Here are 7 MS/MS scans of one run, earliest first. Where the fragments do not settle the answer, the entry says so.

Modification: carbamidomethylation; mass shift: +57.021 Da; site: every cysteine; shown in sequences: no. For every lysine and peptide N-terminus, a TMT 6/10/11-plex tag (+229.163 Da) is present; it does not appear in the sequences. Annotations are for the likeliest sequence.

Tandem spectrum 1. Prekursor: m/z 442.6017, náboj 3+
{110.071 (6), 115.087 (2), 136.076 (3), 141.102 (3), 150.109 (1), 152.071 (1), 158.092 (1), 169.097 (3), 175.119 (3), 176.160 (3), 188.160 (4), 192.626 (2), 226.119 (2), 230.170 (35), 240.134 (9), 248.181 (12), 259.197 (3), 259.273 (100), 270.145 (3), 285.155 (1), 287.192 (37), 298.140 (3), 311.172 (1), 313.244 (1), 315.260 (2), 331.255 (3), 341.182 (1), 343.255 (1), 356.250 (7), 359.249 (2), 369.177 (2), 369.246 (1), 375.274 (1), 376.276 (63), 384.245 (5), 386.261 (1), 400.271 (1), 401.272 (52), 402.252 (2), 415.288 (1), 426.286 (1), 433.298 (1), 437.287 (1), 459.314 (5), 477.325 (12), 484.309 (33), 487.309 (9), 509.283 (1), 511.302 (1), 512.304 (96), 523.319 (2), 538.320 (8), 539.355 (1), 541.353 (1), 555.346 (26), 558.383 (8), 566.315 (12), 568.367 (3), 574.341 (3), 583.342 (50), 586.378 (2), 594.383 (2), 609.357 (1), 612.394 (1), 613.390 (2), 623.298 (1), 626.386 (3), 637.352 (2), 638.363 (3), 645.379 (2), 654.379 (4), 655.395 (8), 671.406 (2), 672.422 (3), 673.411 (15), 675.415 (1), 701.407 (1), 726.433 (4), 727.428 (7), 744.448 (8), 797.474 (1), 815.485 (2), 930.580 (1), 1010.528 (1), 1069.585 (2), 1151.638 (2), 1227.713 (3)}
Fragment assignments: 226.119 -> int(PQ), 230.170 -> tag ion, 259.197 -> a1, 285.155 -> int(ANV), 287.192 -> b1, 356.250 -> a2, 359.249 -> y1-17, 376.276 -> y1, 384.245 -> b2, 459.314 -> y2, 484.309 -> a3, 511.302 -> y8-18(2+), 512.304 -> b3, 541.353 -> y3-17, 555.346 -> a4, 558.383 -> y3, 566.315 -> b4-17, 583.342 -> b4, 626.386 -> a5, 637.352 -> b5-17, 654.379 -> b5, 655.395 -> y4-17, 672.422 -> y4, 726.433 -> y5-17, 797.474 -> y6-17
Top candidate: GPQAANVT(-18.01)K
How sure: favoured
Alternative assignments: nothing close

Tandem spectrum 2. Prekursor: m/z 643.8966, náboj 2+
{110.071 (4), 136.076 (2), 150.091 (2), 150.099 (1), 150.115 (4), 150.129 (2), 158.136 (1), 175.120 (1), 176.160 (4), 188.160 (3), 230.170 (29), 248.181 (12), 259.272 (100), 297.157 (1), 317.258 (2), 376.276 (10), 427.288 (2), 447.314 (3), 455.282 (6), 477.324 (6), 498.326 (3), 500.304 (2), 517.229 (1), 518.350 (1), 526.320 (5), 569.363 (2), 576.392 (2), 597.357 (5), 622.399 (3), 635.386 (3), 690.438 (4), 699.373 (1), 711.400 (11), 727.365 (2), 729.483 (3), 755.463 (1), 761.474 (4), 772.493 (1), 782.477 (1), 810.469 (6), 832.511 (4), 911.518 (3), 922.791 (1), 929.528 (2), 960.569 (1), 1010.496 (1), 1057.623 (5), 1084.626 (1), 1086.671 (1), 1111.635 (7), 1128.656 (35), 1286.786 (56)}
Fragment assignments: 230.170 -> tag ion, 376.276 -> y1, 427.288 -> a2, 455.282 -> b2, 477.324 -> y2, 498.326 -> a3, 526.320 -> b3, 569.363 -> a4, 576.392 -> y3, 597.357 -> b4, 635.386 -> p-17(2+), 690.438 -> y4, 711.400 -> b5, 761.474 -> y5, 782.477 -> a6, 810.469 -> b6, 832.511 -> y6, 911.518 -> b7, 960.569 -> y7, 1286.786 -> p
Top candidate: PQAANVTK
How sure: secure
Alternative assignments: nothing close
Modifications: only the fixed ones; Molecular formula: C51[13C]8H101N13[15N]2O16; Calculated monoisotopic mass: 1285.7760 Da; Precursor mass error: +2.1 ppm; Share of listed intensity explained: 44%; Bond coverage: 7 of 7

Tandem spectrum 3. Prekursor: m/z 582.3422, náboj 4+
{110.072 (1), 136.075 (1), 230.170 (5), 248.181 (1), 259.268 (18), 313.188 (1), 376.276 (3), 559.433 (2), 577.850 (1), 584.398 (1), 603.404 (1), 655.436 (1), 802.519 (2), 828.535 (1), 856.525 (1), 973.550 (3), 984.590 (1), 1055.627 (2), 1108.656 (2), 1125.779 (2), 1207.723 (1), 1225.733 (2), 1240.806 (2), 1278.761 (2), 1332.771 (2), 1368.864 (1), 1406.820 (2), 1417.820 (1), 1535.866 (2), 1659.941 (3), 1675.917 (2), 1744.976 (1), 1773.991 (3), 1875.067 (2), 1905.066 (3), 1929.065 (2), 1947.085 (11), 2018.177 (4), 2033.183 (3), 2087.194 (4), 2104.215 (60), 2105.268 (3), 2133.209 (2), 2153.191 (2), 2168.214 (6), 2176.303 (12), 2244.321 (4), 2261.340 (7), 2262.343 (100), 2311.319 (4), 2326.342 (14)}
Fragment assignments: 230.170 -> tag ion, 376.276 -> y1, 559.433 -> a1, 603.404 -> y3, 856.525 -> b4-64, 984.590 -> b5-64, 1055.627 -> b6-64, 1108.656 -> y8, 1207.723 -> y9, 1225.733 -> b8-64, 1278.761 -> y10, 1406.820 -> y11, 1535.866 -> y12, 1659.941 -> b12-64, 1675.917 -> y14-64, 1773.991 -> b13-64, 2326.342 -> p
Top candidate: KGM(+15.99)EQAVAVAIENLK and a sodium ion in place of a proton (+21.982 Da), position not fixed by the fragments
How sure: uncertain
Alternative assignments: nothing close

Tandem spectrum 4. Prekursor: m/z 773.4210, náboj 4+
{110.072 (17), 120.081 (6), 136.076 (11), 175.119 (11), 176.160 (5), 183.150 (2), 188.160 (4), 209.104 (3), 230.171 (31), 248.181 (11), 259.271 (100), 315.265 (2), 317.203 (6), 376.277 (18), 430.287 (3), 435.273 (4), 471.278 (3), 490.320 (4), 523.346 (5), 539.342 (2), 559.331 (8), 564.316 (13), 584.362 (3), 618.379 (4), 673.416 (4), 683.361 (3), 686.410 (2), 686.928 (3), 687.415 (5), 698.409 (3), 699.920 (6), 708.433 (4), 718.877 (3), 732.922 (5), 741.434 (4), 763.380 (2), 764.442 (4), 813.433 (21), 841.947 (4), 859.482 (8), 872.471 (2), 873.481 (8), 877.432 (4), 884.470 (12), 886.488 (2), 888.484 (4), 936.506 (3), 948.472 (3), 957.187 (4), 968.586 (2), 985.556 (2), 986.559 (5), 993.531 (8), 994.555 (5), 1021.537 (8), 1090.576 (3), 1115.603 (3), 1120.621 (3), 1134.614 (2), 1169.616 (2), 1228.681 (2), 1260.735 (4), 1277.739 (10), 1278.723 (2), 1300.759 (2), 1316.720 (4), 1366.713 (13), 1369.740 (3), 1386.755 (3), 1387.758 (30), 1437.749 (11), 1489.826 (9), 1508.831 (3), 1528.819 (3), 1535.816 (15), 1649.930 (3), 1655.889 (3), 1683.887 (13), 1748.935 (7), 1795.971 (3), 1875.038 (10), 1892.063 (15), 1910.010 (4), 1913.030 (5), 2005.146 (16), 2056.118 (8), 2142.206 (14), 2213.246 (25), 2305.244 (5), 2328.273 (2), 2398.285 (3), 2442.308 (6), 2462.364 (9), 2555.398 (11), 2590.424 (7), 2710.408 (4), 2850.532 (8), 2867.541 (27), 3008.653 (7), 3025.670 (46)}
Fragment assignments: 110.072 -> immonium H, 120.081 -> immonium F, 175.119 -> y1, 230.171 -> tag ion, 435.273 -> y3, 471.278 -> b3-64, 564.316 -> y4, 584.362 -> b4-64, 698.409 -> b5-64, 813.433 -> b6-64, 877.432 -> b6, 884.470 -> b7-64, 948.472 -> b7, 1134.614 -> b9-64, 1277.739 -> y8, 1489.826 -> y10, 1748.935 -> b14-64, 1875.038 -> y13-17, 1892.063 -> y13, 2005.146 -> y14, 2142.206 -> y15, 2213.246 -> y16, 2328.273 -> y17, 2442.308 -> y18, 2462.364 -> b18-64, 2555.398 -> y19
Top candidate: GM(+15.99)TLNDAHIFVRPDQIKDEFIR isolated at M+1
How sure: secure
Alternative assignments: nothing close
Modifications: oxidation on M2; Molecular formula: C132[13C]8H223N35[15N]2O39S; Calculated monoisotopic mass: 3088.6534 Da; Share of listed intensity explained: 33%; Bond coverage: 12 of 21

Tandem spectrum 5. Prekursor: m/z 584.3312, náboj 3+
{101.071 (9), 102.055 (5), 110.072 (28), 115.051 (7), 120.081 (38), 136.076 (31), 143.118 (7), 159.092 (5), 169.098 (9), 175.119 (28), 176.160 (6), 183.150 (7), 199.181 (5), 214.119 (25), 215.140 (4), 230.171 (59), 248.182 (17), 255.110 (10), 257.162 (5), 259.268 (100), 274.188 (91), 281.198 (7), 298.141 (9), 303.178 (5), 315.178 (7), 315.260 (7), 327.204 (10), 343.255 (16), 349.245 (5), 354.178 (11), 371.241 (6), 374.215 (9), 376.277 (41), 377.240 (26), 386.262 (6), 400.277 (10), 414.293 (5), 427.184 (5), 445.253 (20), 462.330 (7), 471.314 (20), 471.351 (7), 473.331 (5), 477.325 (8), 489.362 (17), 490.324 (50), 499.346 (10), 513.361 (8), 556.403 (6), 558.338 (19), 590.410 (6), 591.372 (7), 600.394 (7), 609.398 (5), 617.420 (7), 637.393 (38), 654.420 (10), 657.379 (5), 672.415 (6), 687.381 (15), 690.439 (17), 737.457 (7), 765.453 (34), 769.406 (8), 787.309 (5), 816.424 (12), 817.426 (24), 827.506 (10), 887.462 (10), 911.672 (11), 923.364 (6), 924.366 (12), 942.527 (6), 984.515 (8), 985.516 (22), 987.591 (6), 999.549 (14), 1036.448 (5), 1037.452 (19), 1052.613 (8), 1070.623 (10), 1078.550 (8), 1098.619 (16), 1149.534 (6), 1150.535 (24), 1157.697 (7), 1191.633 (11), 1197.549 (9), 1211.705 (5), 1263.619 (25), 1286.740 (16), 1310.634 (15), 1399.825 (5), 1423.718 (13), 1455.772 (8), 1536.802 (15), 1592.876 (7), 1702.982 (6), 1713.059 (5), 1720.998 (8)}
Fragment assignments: 101.071 -> immonium Q, 102.055 -> immonium E, 120.081 -> immonium F, 175.119 -> y1, 230.171 -> tag ion, 298.141 -> int(PAE), 303.178 -> y3, 349.245 -> a1, 374.215 -> y4, 377.240 -> b1, 427.184 -> int(PAEE), 445.253 -> y5, 462.330 -> a2, 490.324 -> b2, 558.338 -> y6, 609.398 -> a3, 637.393 -> b3, 687.381 -> y7, 737.457 -> a4, 765.453 -> b4, 816.424 -> y8, 817.426 -> y8+i, 887.462 -> y9, 984.515 -> y10, 985.516 -> y10+i, 1191.633 -> b8
Top candidate: FIFQPAEEIAAGAR isolated at M+2
How sure: probable
Alternative assignments: nothing close
Modifications: only the fixed ones; Molecular formula: C78[13C]4H126N19[15N]O22; Calculated monoisotopic mass: 1747.9460 Da; Share of listed intensity explained: 34%; Bond coverage: 12 of 13

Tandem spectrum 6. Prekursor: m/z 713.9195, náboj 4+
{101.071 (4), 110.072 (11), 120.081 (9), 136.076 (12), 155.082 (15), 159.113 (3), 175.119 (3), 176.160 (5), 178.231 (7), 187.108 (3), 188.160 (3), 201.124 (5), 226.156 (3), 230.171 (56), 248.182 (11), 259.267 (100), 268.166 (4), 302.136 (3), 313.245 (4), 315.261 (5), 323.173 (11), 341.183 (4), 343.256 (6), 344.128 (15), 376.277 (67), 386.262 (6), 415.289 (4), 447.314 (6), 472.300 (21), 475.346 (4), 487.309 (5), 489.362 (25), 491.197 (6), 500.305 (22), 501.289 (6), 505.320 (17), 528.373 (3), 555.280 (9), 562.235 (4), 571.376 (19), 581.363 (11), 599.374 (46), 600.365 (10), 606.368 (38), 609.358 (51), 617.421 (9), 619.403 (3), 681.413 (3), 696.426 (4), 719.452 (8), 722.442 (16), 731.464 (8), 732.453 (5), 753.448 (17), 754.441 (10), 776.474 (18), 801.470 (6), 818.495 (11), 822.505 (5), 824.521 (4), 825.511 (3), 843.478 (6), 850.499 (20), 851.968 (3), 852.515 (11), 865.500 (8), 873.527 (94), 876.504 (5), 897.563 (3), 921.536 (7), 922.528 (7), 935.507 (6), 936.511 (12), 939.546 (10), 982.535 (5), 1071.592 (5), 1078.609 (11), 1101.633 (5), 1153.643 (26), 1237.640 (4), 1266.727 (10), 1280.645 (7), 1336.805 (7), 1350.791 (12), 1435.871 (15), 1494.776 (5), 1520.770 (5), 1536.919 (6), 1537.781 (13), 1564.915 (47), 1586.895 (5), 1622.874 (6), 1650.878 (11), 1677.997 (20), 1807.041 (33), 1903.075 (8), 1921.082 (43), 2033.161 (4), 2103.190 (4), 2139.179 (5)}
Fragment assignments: 101.071 -> immonium Q, 110.072 -> immonium H, 230.171 -> tag ion, 315.261 -> a1, 343.256 -> b1, 376.277 -> y1, 472.300 -> b2, 489.362 -> y2, 581.363 -> a3, 609.358 -> b3, 617.421 -> y3, 722.442 -> b4, 731.464 -> y4, 801.470 -> y5-17, 818.495 -> y5, 822.505 -> a5, 850.499 -> b5, 1078.609 -> b7, 1435.871 -> b8, 1536.919 -> a9, 1564.915 -> b9, 1677.997 -> b10, 1807.041 -> b11, 1903.075 -> b12-18, 1921.082 -> b12, 2103.190 -> b14-18
Top candidate: LEHIQLDKELENLSNQLK isolated at M+1
How sure: secure
Alternative assignments: nothing close
Modifications: only the fixed ones; Molecular formula: C118[13C]12H218N29[15N]3O38; Calculated monoisotopic mass: 2850.6423 Da; Share of listed intensity explained: 39%; Bond coverage: 16 of 17

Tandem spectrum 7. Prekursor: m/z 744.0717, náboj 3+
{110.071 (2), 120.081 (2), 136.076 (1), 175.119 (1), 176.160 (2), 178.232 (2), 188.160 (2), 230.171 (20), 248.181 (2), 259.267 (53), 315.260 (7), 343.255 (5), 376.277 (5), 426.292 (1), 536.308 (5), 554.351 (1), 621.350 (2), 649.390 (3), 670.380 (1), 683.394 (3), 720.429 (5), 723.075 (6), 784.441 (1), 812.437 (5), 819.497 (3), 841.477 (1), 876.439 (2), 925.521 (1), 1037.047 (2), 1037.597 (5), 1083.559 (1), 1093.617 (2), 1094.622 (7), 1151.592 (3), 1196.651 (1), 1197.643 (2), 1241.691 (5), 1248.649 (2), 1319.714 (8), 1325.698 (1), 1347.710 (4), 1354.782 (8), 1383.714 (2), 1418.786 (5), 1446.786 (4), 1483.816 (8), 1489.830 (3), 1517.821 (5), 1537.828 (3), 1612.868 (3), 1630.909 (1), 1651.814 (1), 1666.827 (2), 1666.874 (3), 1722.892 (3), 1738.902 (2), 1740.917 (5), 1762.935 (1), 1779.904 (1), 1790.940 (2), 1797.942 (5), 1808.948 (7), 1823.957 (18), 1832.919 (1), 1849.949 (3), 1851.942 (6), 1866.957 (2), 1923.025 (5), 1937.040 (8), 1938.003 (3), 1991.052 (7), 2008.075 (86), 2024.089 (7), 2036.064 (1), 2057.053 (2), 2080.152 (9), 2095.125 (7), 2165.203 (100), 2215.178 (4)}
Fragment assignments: -
Top candidate: no reliable match

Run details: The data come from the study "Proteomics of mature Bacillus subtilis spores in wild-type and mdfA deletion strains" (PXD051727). Sample source (organism): Bacillus subtilis PY79. Sample details: strain: PY79; material: mature spores; extract: high pH reversed-phase peptide fraction; fraction: 5. The digesting enzyme was trypsin. Spectra were acquired on Orbitrap Fusion.